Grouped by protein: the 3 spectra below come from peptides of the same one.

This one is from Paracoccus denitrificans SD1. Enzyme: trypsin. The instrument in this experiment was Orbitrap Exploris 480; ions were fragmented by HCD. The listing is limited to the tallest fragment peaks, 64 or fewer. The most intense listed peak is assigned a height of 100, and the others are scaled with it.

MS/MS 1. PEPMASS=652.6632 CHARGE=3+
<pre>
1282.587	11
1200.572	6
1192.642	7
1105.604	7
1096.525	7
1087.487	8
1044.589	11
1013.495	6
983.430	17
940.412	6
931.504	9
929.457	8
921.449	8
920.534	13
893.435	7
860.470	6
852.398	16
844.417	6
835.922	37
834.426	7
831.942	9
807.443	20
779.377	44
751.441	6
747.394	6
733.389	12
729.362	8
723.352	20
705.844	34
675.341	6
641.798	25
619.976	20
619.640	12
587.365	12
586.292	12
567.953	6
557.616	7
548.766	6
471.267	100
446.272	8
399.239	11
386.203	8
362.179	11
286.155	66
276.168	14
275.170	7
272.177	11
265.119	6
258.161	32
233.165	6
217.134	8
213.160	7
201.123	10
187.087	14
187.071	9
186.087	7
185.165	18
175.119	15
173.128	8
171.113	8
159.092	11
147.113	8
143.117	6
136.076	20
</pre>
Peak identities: [(175.12, "y(1) +R"), (471.27, "y(4) +PQA"), (586.29, "y(5) +D"), (723.35, "y(6) +H"), (362.18, "y(6)^2"), (852.40, "y(7) +E"), (983.43, "y(8) +M"), (1096.53, "y(9) +I"), (548.77, "y(9)^2"), (1282.59, "y(11) +GE"), (641.80, "y(11)^2"), (705.84, "y(12)^2 +K"), (779.38, "y(13)^2 +F"), (835.92, "y(14)^2 +I"), (557.62, "y(14)^3"), (619.64, "y(15)^3 +W"), (286.16, "b(2) +VW"), (399.24, "b(3) +I"), (860.47, "b(7)"), (258.16, "a(2)"), (187.07, "internal GE"), (276.17, "internal FK"), (159.09, "immonium W"), (619.98, "y(15)^3 isotope")]
Peptide: VWIFKGEIMEHDPQAR (high, 99%)
Likely co-fragmented peptide: ISGQIGYPVMIK/2 at m/z 653.36, with y(1) 147.11, b(2) 201.12, b(4) 386.20, y(7) 807.44, y(8) 920.53, y(10) 1105.60, y(11) 1192.64

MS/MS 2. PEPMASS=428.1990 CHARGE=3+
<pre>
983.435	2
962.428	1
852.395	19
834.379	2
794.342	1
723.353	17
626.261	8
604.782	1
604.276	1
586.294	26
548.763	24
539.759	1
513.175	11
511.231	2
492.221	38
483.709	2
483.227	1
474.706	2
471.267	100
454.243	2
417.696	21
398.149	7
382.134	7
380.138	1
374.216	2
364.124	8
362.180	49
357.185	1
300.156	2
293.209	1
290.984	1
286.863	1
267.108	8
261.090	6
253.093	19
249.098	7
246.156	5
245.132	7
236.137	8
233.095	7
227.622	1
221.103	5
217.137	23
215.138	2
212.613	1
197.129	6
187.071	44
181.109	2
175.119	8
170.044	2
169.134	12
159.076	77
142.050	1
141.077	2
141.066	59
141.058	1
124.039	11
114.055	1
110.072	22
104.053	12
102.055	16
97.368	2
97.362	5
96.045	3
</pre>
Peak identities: [(175.12, "y(1) +R"), (246.16, "y(2) +A"), (374.22, "y(3) +Q"), (471.27, "y(4) +P"), (236.14, "y(4)^2"), (586.29, "y(5) +D"), (723.35, "y(6) +H"), (362.18, "y(6)^2"), (852.40, "y(7) +E"), (983.44, "y(8) +M"), (492.22, "y(8)^2"), (548.76, "y(9)^2 +I"), (187.07, "b(2) +GE"), (300.16, "b(3) +I"), (357.19, "y(3)-NH3"), (454.24, "y(4)-NH3"), (227.62, "y(4)-NH3^2"), (834.38, "y(7)-H2O"), (417.70, "y(7)-H2O^2"), (483.71, "y(8)-NH3^2"), (539.76, "y(9)-H2O^2"), (604.28, "y(10)-H2O^2"), (159.08, "a(2)"), (217.14, "internal IM-CO"), (233.10, "internal ME-CO"), (245.13, "internal IM"), (249.10, "internal EH-H2O"), (253.09, "internal HD"), (261.09, "internal ME"), (267.11, "internal EH"), (364.12, "internal EHD-H2O"), (380.14, "internal MEH-H2O"), (382.13, "internal EHD"), (398.15, "internal MEH"), (511.23, "internal IMEH"), (513.18, "internal MEHD"), (102.06, "immonium E"), (104.05, "immonium M"), (110.07, "immonium H"), (604.78, "y(10)-H2O^2 isotope")]
Peptide: GEIMEHDPQAR (high, 99%)

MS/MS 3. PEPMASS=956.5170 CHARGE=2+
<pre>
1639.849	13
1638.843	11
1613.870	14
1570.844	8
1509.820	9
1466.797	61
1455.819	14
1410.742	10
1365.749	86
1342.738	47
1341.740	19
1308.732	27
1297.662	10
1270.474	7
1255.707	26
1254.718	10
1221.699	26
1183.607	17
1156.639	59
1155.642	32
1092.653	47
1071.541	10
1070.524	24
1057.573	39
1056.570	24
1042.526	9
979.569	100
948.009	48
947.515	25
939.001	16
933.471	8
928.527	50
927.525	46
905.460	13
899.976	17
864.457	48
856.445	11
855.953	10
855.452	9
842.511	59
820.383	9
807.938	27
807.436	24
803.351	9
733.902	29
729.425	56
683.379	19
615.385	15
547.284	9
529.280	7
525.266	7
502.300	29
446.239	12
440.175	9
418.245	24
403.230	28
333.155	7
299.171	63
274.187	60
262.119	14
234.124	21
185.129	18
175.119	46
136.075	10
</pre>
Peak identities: [(175.12, "y(1) +R"), (274.19, "y(2) +V"), (403.23, "y(3) +E"), (502.30, "y(4) +V"), (615.39, "y(5) +I"), (729.43, "y(6) +N"), (842.51, "y(7) +L"), (979.57, "y(8) +H"), (1092.65, "y(9) +L"), (1221.70, "y(10) +E"), (1308.73, "y(11) +S"), (1365.75, "y(12) +G"), (683.38, "y(12)^2"), (1466.80, "y(13) +T"), (733.90, "y(13)^2"), (1613.87, "y(14) +F"), (807.44, "y(14)^2"), (864.46, "y(15)^2 +N"), (899.98, "y(16)^2 +A"), (185.13, "b(2) +LA"), (299.17, "b(3) +N"), (446.24, "b(4) +F"), (547.28, "b(5) +T"), (820.38, "b(8) +GSE"), (933.47, "b(9) +L"), (1070.52, "b(10) +H"), (1183.61, "b(11) +L"), (1297.66, "b(12) +N"), (1410.74, "b(13) +I"), (1509.82, "b(14) +V"), (1638.84, "b(15) +E"), (855.45, "y(15)-H2O^2"), (529.28, "b(5)-H2O"), (803.35, "b(8)-NH3"), (418.25, "a(4)"), (1042.53, "a(10)"), (947.52, "p-H2O^2"), (948.01, "p-NH3^2"), (234.12, "internal NF-CO"), (262.12, "internal NF"), (333.16, "internal ANF"), (807.94, "y(14)^2 isotope"), (855.95, "y(15)-H2O^2 isotope"), (1639.85, "b(15) isotope")]
Peptide: LANFTGSELHLNIVEVR (high, 99%)
Likely co-fragmented peptide: GLGNDLSVVEPQTEALIR/2 at m/z 956.01, with y(8) 927.53, y(9) 1056.57, y(10) 1155.64, y(12) 1341.74

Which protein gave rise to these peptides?
Small ribosomal subunit protein uS3 (rpsC, A1B033).

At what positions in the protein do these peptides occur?
LANFTGSELHLNIVEVR (91-107), VWIFKGEIMEHDPQAR (200-215), GEIMEHDPQAR (205-215).

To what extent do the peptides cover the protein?
In residues: 33 of 240, or 14%.